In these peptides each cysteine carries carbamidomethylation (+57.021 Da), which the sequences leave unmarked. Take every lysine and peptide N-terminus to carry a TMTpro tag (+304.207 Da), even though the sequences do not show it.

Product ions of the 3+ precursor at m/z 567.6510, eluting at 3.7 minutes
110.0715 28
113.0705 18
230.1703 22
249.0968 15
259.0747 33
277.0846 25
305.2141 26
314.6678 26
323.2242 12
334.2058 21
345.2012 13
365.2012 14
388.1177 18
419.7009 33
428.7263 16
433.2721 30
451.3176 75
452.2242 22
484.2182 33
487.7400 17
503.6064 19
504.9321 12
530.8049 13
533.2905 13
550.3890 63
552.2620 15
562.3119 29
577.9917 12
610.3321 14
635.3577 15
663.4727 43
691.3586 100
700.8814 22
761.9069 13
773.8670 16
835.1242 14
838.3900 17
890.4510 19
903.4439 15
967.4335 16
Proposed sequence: QEEM[+15.9949]EALVK (99%)
PTMs: oxidation on M4
Chemical formula: C61[13C]14H127N13[15N]4O24S
Theoretical neutral mass: 1699.9312 Da
Matched intensity: 41%
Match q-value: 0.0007
Protein: Dihydropyrimidinase-related protein 2 (DPYSL2, Q16555)
Protein positions: 149-157
Taxon: Homo sapiens
Precursor neutral mass: 1699.931 Da
Order taken from the database: none
What each peak is:
691.3586: b3
451.3176: y1
550.3890: y2
663.4727: y3
433.2721: b1
562.3119: b2
305.2141: whole tag
838.3900: b4
967.4335: b5

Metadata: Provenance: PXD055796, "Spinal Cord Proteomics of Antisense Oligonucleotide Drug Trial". In terms of species, the sample is from Homo sapiens. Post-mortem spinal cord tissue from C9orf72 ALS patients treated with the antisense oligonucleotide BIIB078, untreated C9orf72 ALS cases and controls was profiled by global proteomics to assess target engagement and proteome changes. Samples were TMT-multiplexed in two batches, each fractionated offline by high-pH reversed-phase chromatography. The sample: run type: fraction series; material: spinal cord tissue; extract: high-pH reversed-phase peptide fraction; fraction: 60. The enzyme used for digestion was trypsin. The spectra come from Orbitrap Astral, and fragmentation was by HCD.